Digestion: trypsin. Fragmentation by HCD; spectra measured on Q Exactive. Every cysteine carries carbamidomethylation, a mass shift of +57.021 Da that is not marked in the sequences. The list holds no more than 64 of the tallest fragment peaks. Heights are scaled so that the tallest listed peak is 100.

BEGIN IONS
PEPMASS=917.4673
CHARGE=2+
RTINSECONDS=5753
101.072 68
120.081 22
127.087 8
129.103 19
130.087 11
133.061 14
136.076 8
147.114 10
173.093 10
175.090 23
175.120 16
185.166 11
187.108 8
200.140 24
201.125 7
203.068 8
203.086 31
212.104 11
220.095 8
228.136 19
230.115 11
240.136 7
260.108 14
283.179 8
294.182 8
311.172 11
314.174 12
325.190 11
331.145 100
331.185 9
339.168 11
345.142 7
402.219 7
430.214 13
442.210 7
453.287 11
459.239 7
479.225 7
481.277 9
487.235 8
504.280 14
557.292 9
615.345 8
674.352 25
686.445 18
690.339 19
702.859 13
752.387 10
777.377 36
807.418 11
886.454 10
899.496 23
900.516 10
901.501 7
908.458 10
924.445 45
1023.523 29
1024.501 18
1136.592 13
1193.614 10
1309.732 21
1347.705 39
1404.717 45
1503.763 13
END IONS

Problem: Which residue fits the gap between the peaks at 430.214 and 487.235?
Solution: The spacing of 57.021 matches glycine (G), whose residue mass is 57.021.

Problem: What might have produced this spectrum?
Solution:
- AMQVGPGGLVFSGEGSGGVK [probable, 90%]

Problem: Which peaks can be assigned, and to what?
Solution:
imm(Q): 101.072
imm(F): 120.081
y(1)-H2O: 129.103
y(1)-NH3: 130.087
y(1): 147.114
a(2): 175.090
QV-CO internal: 200.140
b(2): 203.086
GPG internal: 212.104
QV internal: 228.136
MQ internal: 260.108
VGPG internal: 311.172
PGGL internal: 325.190
b(3): 331.145
a(4): 402.219
b(4): 430.214
a(5): 459.239
b(5): 487.235
y(6): 504.280
y(15)²⁺: 674.352
y(8): 690.339
y(16)²⁺: 702.859
y(17)²⁺: 752.387
y(9): 777.377
y(18)-H2O²⁺: 807.418
precursor-H2O²⁺: 908.458
y(10): 924.445
y(11): 1023.523
y(12): 1136.592
y(13): 1193.614
y(15): 1347.705
y(16): 1404.717

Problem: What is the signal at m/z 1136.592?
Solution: m/z 1136.592, ion y(12), the last 12 residues (LVFSGEGSGGVK), charge 1+.

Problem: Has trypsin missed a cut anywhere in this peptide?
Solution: None.